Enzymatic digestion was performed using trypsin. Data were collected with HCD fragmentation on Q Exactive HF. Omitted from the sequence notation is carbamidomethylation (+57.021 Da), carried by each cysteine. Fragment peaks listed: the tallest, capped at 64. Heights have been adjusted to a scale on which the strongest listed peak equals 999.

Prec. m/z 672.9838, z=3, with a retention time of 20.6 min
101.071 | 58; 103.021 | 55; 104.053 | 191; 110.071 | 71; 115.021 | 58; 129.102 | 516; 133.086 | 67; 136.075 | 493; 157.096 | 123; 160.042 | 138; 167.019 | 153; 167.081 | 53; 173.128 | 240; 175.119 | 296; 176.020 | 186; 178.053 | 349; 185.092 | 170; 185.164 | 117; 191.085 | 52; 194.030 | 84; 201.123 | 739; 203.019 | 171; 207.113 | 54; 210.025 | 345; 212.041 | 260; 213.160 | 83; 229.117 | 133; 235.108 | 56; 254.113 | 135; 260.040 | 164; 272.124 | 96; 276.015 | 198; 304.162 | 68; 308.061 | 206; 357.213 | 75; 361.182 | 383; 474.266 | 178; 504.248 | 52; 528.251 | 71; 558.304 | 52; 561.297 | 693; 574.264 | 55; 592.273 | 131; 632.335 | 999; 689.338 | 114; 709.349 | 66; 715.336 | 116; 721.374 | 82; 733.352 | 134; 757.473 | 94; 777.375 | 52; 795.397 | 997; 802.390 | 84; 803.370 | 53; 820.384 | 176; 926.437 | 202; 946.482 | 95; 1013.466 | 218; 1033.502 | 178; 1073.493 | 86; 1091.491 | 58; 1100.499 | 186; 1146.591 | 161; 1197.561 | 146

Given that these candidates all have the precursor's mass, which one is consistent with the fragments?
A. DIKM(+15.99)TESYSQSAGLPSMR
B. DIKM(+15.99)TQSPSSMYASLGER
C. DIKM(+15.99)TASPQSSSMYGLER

Best fit: B
Compare the matched b and y ions: 6 for A, 17 for B and 6 for C.

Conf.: near certain, 99%
Peak labels: imm. Q = 101.071; imm. M = 104.053; imm. Y = 136.075; internal SP-CO = 157.096; internal SP-H2O = 167.081; y1 = 175.119; internal SP = 185.092; a2 = 201.123; internal YA-CO = 207.113; b2 = 229.117; internal YA = 235.108; internal SPS-H2O = 254.113; internal SPS = 272.124; y2 = 304.162; b3 = 357.213; y3 = 361.182; y4 = 474.266; b4 = 504.248; y5 = 561.297; y6 = 632.335; b6-H2O = 715.336; b6 = 733.352; y7 = 795.397; b7 = 820.384; y8 = 926.437; y9 = 1013.466; b10-H2O = 1073.493; b10 = 1091.491; y10 = 1100.499; y11 = 1197.561